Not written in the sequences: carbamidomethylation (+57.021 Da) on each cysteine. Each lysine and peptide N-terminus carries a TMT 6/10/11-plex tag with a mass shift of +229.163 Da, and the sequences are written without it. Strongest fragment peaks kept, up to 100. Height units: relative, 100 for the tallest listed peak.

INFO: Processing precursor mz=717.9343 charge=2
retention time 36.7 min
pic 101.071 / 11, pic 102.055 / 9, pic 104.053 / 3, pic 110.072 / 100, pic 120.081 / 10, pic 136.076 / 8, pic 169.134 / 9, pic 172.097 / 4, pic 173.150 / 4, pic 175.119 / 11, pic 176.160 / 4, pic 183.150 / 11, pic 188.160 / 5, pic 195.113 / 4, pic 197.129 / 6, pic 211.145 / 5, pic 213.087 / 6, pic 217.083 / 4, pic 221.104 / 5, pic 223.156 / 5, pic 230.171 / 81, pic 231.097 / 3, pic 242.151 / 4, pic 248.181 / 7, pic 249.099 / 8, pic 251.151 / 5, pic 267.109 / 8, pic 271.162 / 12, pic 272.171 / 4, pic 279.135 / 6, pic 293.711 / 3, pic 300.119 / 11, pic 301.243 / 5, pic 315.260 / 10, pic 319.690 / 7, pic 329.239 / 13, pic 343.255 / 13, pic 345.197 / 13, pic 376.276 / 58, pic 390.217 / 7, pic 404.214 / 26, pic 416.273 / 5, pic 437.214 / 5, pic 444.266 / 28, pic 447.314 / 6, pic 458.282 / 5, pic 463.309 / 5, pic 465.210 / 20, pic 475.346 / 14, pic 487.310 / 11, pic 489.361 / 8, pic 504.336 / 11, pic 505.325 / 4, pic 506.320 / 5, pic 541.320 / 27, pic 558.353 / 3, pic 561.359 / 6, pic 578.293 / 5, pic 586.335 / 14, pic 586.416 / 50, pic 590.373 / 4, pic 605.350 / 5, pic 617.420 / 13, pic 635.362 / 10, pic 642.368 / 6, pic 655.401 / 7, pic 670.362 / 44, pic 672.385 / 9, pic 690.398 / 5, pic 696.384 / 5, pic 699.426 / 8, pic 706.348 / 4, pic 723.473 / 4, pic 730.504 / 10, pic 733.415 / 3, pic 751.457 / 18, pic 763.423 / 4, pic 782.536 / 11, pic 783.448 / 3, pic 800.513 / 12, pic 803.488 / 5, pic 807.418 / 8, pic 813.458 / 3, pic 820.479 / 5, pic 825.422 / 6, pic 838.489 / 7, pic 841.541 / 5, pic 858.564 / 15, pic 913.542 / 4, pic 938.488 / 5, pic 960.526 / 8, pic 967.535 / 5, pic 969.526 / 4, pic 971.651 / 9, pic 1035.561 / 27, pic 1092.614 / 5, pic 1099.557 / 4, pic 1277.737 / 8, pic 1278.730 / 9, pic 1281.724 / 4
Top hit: IYEPLDVK - 90%
Monoisotopic mass: 1433.8536 Da | Intensity explained: 22% | Backbone bonds with an ion: 6 of 7 | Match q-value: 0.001 | Organism: Homo sapiens | Residues whose order the peaks leave open: P4-L5
Annotation: 102.06: immonium E, 136.08: immonium Y, 230.17: intact tag, 315.26: a1, 343.26: b1, 376.28: y1, 475.35: y2, 506.32: b2, 590.37: y3, 635.36: b3, 800.51: y5, 960.53: b6, 1092.61: y7

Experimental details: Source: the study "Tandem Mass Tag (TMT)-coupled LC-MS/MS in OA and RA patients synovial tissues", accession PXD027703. Material from Homo sapiens was analysed. Experimental condition: run type: fraction series; material: synovial tissue; mixed groups: rheumatoid arthritis pools and osteoarthritis pools; extract: high pH reversed-phase peptide fraction. The proteins were cleaved with trypsin. Fragmentation by HCD; spectra measured on Q Exactive.